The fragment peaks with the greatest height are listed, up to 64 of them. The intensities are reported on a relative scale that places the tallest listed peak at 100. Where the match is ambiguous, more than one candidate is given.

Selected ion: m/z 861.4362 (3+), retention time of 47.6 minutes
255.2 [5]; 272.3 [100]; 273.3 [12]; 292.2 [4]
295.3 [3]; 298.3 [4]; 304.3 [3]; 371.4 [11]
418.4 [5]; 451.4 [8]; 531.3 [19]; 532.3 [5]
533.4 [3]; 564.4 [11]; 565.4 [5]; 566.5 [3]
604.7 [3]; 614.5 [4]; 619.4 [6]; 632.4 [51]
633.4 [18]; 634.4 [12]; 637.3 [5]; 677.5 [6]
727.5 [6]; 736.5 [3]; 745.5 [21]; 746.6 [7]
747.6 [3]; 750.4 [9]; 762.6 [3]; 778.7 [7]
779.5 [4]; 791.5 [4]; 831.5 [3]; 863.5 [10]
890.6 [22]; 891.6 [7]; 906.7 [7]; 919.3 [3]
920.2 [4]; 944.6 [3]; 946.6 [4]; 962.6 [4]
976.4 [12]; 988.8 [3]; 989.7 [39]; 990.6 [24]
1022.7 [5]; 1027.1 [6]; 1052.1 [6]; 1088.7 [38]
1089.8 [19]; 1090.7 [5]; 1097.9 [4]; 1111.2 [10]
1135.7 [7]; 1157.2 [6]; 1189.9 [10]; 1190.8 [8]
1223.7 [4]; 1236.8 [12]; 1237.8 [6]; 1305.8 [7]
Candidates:
1. [+304.2054]-IEEDVVVTDSGM[+15.9949]ELLTC[+57.0215]VPR (high, 99%)
Error: -2.1 ppm
Explained intensity: 63%
Bond coverage: 11 of 19
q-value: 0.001
Precursor neutral mass: 2581.287 Da
Assigned peaks: 272.3 -> y2, 632.4 -> y5, 989.7 -> b6, 1088.7 -> b7, 990.6 -> b6 isotope, 890.6 -> b5, 745.5 -> y6, 1089.8 -> b7 isotope, 531.3 -> y4, 633.4 -> y5 isotope, 976.4 -> b15^2, 371.4 -> y3, 1189.9 -> b8, 1190.8 -> b8 isotope, 746.6 -> y6 isotope, 891.6 -> b5 isotope, 727.5 -> y6-H2O, 418.4 -> b1, 532.3 -> y4 isotope, 791.5 -> b4

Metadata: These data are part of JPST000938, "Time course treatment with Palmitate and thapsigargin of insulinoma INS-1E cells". The material is from Rattus rattus. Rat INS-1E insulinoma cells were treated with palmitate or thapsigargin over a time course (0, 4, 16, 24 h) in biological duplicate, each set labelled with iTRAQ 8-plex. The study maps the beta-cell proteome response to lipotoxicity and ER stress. Sample details: material: INS-1E insulinoma cells; strain: INS-1E. The digestion used trypsin. Acquisition details: instrument LTQ Orbitrap Velos, fragmentation CID. The fragment scans are low resolution (about ±0.5 m/z).